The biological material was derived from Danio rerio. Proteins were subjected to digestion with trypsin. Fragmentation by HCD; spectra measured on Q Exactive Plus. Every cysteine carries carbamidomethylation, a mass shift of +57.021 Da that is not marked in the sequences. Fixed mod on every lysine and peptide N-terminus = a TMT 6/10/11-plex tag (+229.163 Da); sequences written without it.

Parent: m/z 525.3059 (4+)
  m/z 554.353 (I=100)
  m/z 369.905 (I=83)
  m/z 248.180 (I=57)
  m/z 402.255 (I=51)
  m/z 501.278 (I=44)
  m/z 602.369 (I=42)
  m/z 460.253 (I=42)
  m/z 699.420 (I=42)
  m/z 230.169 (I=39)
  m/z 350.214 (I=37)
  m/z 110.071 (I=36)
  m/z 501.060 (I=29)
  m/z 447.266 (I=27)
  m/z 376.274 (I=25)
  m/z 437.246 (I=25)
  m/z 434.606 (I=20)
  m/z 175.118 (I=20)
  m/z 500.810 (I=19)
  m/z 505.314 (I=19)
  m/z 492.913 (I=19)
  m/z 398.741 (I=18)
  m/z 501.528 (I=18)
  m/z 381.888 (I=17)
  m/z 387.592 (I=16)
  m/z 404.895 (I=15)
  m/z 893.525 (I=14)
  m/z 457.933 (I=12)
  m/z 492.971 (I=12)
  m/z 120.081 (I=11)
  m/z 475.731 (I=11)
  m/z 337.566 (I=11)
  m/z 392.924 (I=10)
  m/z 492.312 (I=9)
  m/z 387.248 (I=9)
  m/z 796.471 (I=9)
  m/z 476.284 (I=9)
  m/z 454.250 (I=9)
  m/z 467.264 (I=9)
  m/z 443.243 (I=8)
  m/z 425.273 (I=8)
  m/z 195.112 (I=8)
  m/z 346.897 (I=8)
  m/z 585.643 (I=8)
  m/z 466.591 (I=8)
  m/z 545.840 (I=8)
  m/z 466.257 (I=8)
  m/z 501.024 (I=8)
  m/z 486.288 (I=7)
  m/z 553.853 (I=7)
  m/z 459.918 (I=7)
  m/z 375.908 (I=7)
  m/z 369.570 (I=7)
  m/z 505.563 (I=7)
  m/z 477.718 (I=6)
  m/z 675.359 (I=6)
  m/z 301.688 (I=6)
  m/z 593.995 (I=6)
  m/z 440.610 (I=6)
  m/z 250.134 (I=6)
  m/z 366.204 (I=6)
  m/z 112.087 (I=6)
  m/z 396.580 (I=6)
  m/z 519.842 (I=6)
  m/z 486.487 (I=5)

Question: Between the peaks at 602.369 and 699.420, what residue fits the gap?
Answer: The distance between the peaks is 97.051, which fits the residue mass of proline (P), 97.053.

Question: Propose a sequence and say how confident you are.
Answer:
  KTRPPS(ph)PPPPEK	98%

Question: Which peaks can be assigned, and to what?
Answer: 554.353 (b6-H3PO4++), 602.369 (y3), 699.420 (y4), 230.169 (tag ion), 350.214 (y4++), 501.060 (precursor-H3PO4++++ M+1), 447.266 (y6++), 376.274 (y1), 500.810 (precursor-H3PO4++++), 505.314 (y2), 398.741 (y5++), 893.525 (y6), 796.471 (y5), 467.264 (b8+++), 346.897 (b5+++), 301.688 (y3++), 112.087 (imm R-NH3), 519.842 (b5++)

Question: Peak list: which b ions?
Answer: b5 and b8.

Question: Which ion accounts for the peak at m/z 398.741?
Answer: You are looking at y5++ at m/z 398.741, which corresponds to the last 5 residues (PPPEK), charge 2+.

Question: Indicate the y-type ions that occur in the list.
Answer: y1, y2, y3, y4, y5 and y6.

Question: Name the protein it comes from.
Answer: Cyclin-dependent kinase 13 (cdk13, E7F092), residues 430 to 441.